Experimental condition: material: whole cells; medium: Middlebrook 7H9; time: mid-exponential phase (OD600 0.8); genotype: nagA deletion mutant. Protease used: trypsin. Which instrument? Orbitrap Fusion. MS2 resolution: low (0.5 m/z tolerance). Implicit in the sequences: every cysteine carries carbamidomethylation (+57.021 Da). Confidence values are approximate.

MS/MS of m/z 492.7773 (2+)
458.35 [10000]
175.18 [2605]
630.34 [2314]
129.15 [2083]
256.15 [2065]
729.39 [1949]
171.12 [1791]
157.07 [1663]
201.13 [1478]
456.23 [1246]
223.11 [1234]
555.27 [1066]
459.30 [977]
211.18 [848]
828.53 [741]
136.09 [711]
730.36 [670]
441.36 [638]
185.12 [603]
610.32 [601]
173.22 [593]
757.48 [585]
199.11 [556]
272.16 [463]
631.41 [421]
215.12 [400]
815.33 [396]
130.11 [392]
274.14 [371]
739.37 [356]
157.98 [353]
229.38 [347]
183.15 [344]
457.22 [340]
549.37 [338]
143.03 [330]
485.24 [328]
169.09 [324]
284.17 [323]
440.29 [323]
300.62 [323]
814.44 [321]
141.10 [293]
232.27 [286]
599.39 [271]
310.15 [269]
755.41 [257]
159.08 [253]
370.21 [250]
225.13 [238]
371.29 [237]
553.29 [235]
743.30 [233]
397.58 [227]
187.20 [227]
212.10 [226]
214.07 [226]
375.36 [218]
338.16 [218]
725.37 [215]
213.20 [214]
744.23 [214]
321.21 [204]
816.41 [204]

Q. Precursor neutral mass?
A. 983.540 Da, where the mass equals 2 times (m/z − 1.00728).

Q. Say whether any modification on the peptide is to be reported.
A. No, none to report.

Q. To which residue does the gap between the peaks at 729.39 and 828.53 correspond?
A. Observed 99.14, residue mass 99.07, matched to valine (V).

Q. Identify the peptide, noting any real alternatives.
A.
1) GVVVGDPSVR 0.99

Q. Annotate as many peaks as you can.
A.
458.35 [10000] y(4)
175.18 [2605] y(1)
630.34 [2314] y(6)
129.15 [2083] a(2)
256.15 [2065] b(3)
729.39 [1949] y(7)
171.12 [1791] n/a
157.07 [1663] b(2)
201.13 [1478] n/a
456.23 [1246] n/a
223.11 [1234] n/a
555.27 [1066] y(5)-H2O
459.30 [977] y(4) iso1
211.18 [848] n/a
828.53 [741] y(8)
136.09 [711] n/a
730.36 [670] y(7) iso1
441.36 [638] n/a
185.12 [603] n/a
610.32 [601] n/a
173.22 [593] n/a
757.48 [585] n/a
199.11 [556] n/a
272.16 [463] n/a
631.41 [421] y(6) iso1
215.12 [400] n/a
815.33 [396] n/a
130.11 [392] n/a
274.14 [371] y(2)
739.37 [356] n/a
157.98 [353] n/a
229.38 [347] n/a
183.15 [344] n/a
457.22 [340] n/a
549.37 [338] n/a
143.03 [330] n/a
485.24 [328] n/a
169.09 [324] n/a
284.17 [323] n/a
440.29 [323] y(4)-H2O
300.62 [323] n/a
814.44 [321] n/a
141.10 [293] n/a
232.27 [286] n/a
599.39 [271] n/a
310.15 [269] n/a
755.41 [257] n/a
159.08 [253] n/a
370.21 [250] n/a
225.13 [238] n/a
371.29 [237] n/a
553.29 [235] n/a
743.30 [233] n/a
397.58 [227] n/a
187.20 [227] n/a
212.10 [226] n/a
214.07 [226] n/a
375.36 [218] n/a
338.16 [218] n/a
725.37 [215] n/a
213.20 [214] n/a
744.23 [214] n/a
321.21 [204] n/a
816.41 [204] n/a

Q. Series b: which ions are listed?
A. b2 and b3.

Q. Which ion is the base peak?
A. The peak at m/z 458.35 belongs to y(4), i.e. the last 4 residues (PSVR), charge 1+.

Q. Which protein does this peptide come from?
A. Aldehyde dehydrogenase (MSMEG_2597, A0QVJ6), residues 289 to 298.